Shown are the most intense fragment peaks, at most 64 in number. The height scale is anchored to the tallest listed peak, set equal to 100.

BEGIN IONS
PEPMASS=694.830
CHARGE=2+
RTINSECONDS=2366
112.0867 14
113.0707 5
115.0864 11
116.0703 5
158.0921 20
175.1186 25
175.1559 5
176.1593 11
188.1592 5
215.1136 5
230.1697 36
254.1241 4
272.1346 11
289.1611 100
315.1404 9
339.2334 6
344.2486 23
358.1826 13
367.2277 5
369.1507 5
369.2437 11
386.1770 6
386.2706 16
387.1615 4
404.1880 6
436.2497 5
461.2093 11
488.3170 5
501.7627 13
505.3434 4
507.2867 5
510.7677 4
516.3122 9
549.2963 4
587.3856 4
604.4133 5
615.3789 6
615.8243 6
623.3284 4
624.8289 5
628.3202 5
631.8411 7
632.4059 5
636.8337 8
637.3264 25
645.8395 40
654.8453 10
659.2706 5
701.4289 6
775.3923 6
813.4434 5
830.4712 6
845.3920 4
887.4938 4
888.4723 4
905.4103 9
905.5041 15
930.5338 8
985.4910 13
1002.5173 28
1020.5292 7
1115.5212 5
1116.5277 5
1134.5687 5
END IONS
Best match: [TMT6plex]-RFVS[Phospho]EGDGGR - 0.99
Modifications: a TMT 6/10/11-plex tag on the N-terminus and phosphorylation on S4
Theoretical neutral mass: 1387.6448 Da
Intensity explained: 58%
Backbone bonds with an ion: 6 of 9
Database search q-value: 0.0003
Protein: Programmed cell death protein 4 (PDCD4, Q53EL6)
Location: 454-463
Organism: Homo sapiens
Residues the ladder does not order: F2-V3, S4-E5
Assigned peaks: 175.1186 is y1, 289.1611 is y3, 404.1880 is y4, 461.2093 is y5, 386.2706 is b1, 632.4059 is b3, 158.0921 is y1-17, 215.1136 is y2-17, 272.1346 is y3-17, 386.1770 is y4-18, 387.1615 is y4-17, 659.2706 is y7-98, 905.4103 is y9-98, 516.3122 is b2-17, 615.3789 is b3-17, 701.4289 is b4-98, 830.4712 is b5-98, 887.4938 is b6-98, 1002.5173 is b7-98, 501.7627 is b7-98(2+), 505.3434 is a2, 604.4133 is a3, 645.8395 is p-98(2+), 112.0867 is imm(R-17), 230.1697 is cleaved tag

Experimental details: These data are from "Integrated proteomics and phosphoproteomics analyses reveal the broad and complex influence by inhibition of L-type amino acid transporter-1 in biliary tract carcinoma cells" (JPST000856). The sample was obtained from Homo sapiens. Cells treated with JPH203 for 1 day; proteins digested, TMT-labelled, phosphopeptides enriched by immobilized metal affinity chromatography (IMAC) or whole proteome analysed; fractionated; LC-MS/MS on Q Exactive with MS2-based TMT quantitation. The sample: strain: KKU-100; material: biliary tract cancer cells; extract: IMAC phosphopeptide enrichment. Digestion protease: trypsin. The experiment used Q Exactive as its mass spectrometer.